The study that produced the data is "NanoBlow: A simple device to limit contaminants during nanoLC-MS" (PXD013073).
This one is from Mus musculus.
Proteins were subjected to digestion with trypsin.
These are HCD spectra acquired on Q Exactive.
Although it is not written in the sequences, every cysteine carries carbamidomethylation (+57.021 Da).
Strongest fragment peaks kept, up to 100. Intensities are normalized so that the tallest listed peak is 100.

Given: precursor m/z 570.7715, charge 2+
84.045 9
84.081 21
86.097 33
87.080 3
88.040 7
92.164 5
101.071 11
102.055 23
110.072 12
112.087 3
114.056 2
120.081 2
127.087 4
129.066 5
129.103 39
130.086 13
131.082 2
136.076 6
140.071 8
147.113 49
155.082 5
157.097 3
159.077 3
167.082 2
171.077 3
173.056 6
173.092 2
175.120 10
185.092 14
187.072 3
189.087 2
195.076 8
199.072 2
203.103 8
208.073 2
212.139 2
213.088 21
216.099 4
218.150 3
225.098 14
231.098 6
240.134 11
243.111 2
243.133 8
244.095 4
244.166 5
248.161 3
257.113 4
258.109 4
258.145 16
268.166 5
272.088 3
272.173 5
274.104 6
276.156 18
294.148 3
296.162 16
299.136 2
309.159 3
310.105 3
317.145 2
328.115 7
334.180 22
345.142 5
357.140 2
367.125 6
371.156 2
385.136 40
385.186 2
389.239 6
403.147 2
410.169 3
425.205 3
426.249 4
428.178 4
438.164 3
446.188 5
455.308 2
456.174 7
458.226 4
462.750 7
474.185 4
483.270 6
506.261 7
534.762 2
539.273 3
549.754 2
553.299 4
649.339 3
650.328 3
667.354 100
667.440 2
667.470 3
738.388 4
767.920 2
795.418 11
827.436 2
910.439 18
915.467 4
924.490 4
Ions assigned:
imm. E-18 84.045
imm. D 88.040
a1 102.055
imm. R-17 112.087
y1 175.120
a2 203.103
b2-18 213.088
b2 231.098
int. DGA 244.095
y2 272.173
int. TDG 274.104
int. SGPG 299.136
int. GPGP 309.159
b3-18 328.115
y7(2+) 334.180
int. TDGA 345.142
b4-18 385.136
b4 403.147
y4 426.249
a5 446.188
b5-18 456.174
b5 474.185
y5 483.270
y7-18 649.339
y7-17 650.328
y7 667.354
y8 738.388
y9 795.418
y10 910.439
Leading candidate: ETDGAPSGPGPR (prob. 0.99)
PTMs: none | Chemical formula: C46H73N15O19 | Theoretical neutral mass: 1139.5207 Da | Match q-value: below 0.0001 | Protein's organism: Mus musculus | Residues the ladder does not order: E1-T2, P6-S7, P9-G10